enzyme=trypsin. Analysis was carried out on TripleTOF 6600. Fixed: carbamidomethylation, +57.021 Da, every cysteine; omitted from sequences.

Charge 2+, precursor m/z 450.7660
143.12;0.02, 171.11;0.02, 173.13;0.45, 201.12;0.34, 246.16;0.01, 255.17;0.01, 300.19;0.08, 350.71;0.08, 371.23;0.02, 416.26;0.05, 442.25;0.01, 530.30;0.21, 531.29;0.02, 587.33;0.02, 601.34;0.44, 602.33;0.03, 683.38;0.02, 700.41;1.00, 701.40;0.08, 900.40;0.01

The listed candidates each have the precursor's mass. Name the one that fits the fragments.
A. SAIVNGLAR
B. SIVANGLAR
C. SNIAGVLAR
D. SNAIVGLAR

(B)

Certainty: very strong
Fragment assignments: VA internal at 171.11; a(2) at 173.13; b(2) at 201.12; y(2) at 246.16; b(3) at 300.19; y(7) 2+ at 350.71; b(4) at 371.23; y(4) at 416.26; precursor-NH3 2+ at 442.25; y(5) at 530.30; y(6) at 601.34; y(7)-NH3 at 683.38; y(7) at 700.41